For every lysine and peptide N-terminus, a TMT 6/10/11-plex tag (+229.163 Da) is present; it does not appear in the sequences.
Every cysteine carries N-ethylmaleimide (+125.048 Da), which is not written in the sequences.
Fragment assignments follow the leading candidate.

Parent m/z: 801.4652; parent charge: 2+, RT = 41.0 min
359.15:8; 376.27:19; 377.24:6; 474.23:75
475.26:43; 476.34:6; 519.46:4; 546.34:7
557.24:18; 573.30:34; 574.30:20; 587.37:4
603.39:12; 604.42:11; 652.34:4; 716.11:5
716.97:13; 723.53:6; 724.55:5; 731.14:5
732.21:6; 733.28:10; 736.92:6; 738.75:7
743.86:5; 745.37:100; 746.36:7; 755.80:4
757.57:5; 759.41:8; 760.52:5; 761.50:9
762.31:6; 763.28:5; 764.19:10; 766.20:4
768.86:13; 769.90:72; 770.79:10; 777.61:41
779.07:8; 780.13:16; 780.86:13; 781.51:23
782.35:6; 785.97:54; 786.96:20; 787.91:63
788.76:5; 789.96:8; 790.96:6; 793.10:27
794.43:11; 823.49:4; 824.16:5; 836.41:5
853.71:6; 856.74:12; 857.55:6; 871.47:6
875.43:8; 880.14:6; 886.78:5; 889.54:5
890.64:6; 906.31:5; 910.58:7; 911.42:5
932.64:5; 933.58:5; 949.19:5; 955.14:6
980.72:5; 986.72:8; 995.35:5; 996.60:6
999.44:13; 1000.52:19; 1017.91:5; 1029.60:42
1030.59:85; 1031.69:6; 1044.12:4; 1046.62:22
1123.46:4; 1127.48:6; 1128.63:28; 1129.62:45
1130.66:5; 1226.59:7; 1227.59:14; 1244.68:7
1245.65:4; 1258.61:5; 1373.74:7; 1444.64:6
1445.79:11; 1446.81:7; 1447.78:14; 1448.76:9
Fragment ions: 376.27: y1, 546.34: y3, 603.39: y4, 932.64: y7, 1029.60: y8, 1128.63: y9, 474.23: b2, 573.30: b3, 999.44: b7, 1127.48: b9, 652.34: b4-H2O, 377.24: y1 isotope
Peptide: EDVPSLEGAVK [99%]
Elemental formula: C65[13C]8H122N14[15N]2O23 | Share of listed intensity explained: 18% | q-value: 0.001 | Precursor neutral mass: 1600.916 Da | Residues the ladder does not order: E1-D2, S5-E7

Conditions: Species of origin: Mus musculus. The study developed a mass spectrometric method to detect selenium incorporated into proteins in place of sulfur, focusing on thermogenic adipose tissue in mice. It examined facultative selenocysteine incorporation at cysteine sites such as UCP1 C253 and the effect of dietary selenium supplementation. The sample was digested using trypsin. Recorded with CID fragmentation (instrument: LTQ Orbitrap Velos). MS2 resolution: low (0.5 m/z tolerance).